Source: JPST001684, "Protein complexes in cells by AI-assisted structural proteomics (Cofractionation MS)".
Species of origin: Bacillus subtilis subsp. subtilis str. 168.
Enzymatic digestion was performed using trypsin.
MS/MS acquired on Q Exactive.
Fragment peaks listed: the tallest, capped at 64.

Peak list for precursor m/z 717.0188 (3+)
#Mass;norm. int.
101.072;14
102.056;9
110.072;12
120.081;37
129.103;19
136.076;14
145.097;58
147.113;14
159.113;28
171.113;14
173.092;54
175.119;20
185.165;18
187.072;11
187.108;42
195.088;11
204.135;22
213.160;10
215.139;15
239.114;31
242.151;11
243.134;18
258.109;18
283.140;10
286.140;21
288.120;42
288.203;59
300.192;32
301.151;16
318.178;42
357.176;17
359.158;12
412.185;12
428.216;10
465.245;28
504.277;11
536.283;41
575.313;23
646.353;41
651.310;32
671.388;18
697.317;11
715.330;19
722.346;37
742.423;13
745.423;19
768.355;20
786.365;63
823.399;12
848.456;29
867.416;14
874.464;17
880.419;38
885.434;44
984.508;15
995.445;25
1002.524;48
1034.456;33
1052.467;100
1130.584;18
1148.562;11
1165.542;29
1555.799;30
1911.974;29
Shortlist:
1) TADAAGLDAVVLGDGTADAFNGK (confidence 99%)
Modified residues: none; Explained intensity: 64%; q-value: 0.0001; Protein match: 23S rRNA (guanosine(2553)-2'-O)-methyltransferase RlmP (rlmP, P94538); Protein positions: 124-146; Measured neutral mass: 2148.035 Da
Fragment assignments: 120.081 -> immonium F, 129.103 -> y1-H2O, 145.097 -> a2, 147.113 -> y1, 171.113 -> internal GL, 173.092 -> b2, 185.165 -> internal VL-CO, 187.072 -> internal AD, 187.108 -> y2-NH3, 204.135 -> y2, 213.160 -> internal VL, 242.151 -> internal AGL, 258.109 -> internal ADA, 286.140 -> internal GLD, 288.120 -> b3, 301.151 -> y3-NH3, 318.178 -> y3, 357.176 -> internal AGLD, 359.158 -> b4, 412.185 -> b5-H2O, 465.245 -> y4, 536.283 -> y5, 651.310 -> y6, 697.317 -> b8-H2O, 715.330 -> b8, 722.346 -> y7, 768.355 -> b9-H2O, 786.365 -> b9, 823.399 -> y8, 867.416 -> b10-H2O, 880.419 -> y9, 885.434 -> b10, 984.508 -> b11, 995.445 -> y10, 1034.456 -> y11-H2O, 1052.467 -> y11, 1165.542 -> y12